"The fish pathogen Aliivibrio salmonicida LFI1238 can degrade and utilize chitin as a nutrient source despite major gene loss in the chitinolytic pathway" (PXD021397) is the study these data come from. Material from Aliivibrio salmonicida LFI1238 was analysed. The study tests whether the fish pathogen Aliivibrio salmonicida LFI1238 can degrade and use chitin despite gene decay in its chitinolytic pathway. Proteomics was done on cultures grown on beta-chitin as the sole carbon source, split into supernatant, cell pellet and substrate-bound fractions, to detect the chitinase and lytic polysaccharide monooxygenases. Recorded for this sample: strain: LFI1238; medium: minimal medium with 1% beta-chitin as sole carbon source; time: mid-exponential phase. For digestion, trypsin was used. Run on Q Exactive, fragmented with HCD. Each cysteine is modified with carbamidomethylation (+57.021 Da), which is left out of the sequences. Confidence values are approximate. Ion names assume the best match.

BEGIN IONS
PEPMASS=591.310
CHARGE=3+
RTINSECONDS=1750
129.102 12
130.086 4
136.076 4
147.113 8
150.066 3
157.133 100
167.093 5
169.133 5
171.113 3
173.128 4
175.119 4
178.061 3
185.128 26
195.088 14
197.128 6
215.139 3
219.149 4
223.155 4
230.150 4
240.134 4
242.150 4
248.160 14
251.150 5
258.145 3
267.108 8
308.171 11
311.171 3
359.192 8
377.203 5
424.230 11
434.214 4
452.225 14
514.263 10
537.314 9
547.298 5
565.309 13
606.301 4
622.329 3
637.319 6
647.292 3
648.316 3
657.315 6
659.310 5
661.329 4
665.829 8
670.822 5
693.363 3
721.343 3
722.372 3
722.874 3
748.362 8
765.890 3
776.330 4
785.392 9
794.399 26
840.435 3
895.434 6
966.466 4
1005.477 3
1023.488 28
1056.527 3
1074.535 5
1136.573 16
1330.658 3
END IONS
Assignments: 147.113 is y1 +K; 248.160 is y2 +T; 377.203 is y3 +E; 514.263 is y4 +H; 661.329 is y5 +F; 748.362 is y6 +S; 895.434 is y7 +F; 966.466 is y8 +A; 1023.488 is y9 +G; 1136.573 is y10 +L; 637.319 is y11++ +H; 1330.658 is y12 +G; 665.829 is y12++; 722.372 is y13++ +I; 765.890 is y14++ +S; 794.399 is y15++ +G; 185.128 is b2 +AL; 242.150 is b3 +G; 129.102 is y1-H2O; 130.086 is y1-NH3; 230.150 is y2-H2O; 359.192 is y3-H2O; 1005.477 is y9-H2O; 657.315 is y12-NH3++; 785.392 is y15-H2O++; 311.171 is b4-H2O; 547.298 is b12-H2O++; 157.133 is a2; 167.093 is internal GH-CO; 171.113 is internal LG; 195.088 is internal GH; 223.155 is internal HL-CO; 240.134 is internal LGS-H2O; 251.150 is internal HL; 258.145 is internal LGS; 267.108 is internal HE; 308.171 is internal IGH; 722.874 is y13++ M+1
Putative peptide: ALGSIGHLGAFSFHETK (0.99)
Modifications: none
Theoretical neutral mass: 1770.9053 Da
Bond coverage: 15 of 16
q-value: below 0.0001
Measured neutral mass: 1770.908 Da
Residues whose order the peaks leave open: A1-L2